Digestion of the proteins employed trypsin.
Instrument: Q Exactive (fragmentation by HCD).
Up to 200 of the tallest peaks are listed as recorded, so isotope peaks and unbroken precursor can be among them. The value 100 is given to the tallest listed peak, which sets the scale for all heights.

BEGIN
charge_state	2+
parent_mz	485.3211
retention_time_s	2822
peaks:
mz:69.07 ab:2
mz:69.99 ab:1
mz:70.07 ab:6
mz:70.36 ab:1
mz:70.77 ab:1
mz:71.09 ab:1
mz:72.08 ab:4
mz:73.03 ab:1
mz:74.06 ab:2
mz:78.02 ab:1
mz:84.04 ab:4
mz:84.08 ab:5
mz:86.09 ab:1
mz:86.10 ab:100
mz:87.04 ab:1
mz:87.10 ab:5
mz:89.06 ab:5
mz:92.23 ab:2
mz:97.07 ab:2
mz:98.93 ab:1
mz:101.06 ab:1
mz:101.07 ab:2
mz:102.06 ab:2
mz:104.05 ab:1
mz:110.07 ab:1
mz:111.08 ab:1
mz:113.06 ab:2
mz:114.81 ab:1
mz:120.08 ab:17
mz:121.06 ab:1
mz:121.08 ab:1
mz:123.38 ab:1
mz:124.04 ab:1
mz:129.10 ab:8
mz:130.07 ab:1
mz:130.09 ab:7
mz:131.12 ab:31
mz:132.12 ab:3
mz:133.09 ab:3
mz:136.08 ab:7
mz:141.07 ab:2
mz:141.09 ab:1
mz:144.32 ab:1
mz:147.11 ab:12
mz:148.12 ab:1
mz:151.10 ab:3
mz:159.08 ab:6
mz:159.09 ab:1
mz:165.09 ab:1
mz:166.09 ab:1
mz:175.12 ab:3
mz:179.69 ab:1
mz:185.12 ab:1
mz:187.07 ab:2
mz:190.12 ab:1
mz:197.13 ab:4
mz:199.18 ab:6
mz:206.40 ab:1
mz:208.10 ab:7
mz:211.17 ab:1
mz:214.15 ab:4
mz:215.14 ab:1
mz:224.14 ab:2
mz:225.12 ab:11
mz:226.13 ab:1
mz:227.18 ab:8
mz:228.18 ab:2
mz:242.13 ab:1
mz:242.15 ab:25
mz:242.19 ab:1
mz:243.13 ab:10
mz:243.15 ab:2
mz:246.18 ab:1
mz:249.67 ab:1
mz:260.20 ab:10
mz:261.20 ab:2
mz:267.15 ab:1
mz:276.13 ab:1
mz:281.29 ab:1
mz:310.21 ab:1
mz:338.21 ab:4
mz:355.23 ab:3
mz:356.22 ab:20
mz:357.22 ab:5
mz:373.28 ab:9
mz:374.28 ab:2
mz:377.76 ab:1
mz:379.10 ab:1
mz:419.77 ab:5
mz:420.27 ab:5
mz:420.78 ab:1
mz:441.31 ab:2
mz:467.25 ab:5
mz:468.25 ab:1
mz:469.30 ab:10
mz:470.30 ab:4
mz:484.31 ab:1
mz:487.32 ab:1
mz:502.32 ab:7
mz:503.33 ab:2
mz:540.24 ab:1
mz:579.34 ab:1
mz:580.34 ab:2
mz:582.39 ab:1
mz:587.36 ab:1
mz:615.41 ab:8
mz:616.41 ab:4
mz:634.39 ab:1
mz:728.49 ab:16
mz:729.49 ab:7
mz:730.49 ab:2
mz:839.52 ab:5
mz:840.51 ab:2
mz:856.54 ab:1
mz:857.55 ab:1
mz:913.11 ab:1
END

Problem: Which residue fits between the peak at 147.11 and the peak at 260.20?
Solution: A difference of 113.09 is observed; it matches leucine or isoleucine (L/I), residue mass 113.08.

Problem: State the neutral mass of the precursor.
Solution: 968.628 Da, from (m/z − 1.00728) × 2.

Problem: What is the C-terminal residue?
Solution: Lysine, i.e. K.

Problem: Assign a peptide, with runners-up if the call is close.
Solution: LQLLELLK
Chance of being right: 0.99

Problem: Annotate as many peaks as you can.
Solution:
147.11,y1
260.20,y2
373.28,y3
502.32,y4
615.41,y5
728.49,y6
856.54,y7
242.15,b2
355.23,b3
129.10,y1-H2O
130.09,y1-NH3
242.19,y2-H2O
484.31,y4-H2O
839.52,y7-NH3
419.77,y7-H2O^2
224.14,b2-H2O
225.12,b2-NH3
338.21,b3-NH3
579.34,b5-H2O
580.34,b5-NH3
214.15,a2
199.18,internal LL-CO
215.14,internal LE-CO
227.18,internal LL
243.13,internal LE
356.22,internal LLE
469.30,internal LLEL
84.04,imm(E-H2O)
84.08,imm(K-NH3)
86.10,imm(L/I)
101.07,imm(Q)
102.06,imm(E)
87.10,imm(L/I) 13C
148.12,y1 13C
226.13,b2-NH3 13C
228.18,internal LL 13C
243.15,b2 13C
261.20,y2 13C
357.22,internal LLE 13C
374.28,y3 13C
420.27,y7-H2O^2 13C
420.78,y7-H2O^2 13C2
470.30,internal LLEL 13C
503.33,y4 13C
616.41,y5 13C
729.49,y6 13C
730.49,y6 13C2
857.55,y7 13C

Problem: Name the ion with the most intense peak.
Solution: Ion imm(L/I) is the peak at m/z 86.10: the immonium ion of leucine or isoleucine.

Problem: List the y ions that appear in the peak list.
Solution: y1, y2, y3, y4, y5, y6 and y7.

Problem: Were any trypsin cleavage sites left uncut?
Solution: No.

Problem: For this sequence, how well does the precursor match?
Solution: With a calculated m/z of 485.3208, the error comes to +0.6 ppm.